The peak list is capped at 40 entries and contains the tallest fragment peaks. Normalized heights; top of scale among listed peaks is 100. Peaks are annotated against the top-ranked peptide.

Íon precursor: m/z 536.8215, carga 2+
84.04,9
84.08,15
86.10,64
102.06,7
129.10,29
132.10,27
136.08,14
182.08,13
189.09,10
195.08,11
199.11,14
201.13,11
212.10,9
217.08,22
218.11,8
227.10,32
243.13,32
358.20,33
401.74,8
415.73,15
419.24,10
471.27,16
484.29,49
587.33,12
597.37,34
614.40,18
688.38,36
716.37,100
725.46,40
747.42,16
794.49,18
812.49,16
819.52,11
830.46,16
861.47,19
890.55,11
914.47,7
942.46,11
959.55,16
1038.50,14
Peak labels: {"132.10": "y1+", "484.29": "b4+", "597.37": "b5+", "725.46": "b6+", "812.49": "b7+", "471.27": "b8++", "243.13": "y2-H2O+", "794.49": "b7-H2O+", "84.04": "imm(E-H2O)", "84.08": "imm(K-NH3)", "86.10": "imm(L/I)", "102.06": "imm(E)"}
Candidate: RVIDLKSEL
Conf.: 0.99
PTMs: none
Molecular formula: C47H85N13O15
Intensity explained: 38%
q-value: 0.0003
Neutral mass: 1071.628 Da
Order taken from the database: R1-D4

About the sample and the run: Organism: Homo sapiens. Sample conditions: extract: MHC class I immunoprecipitated peptides. The spectra come from peptides that were not subjected to protease digestion. Data were collected on orbitrap.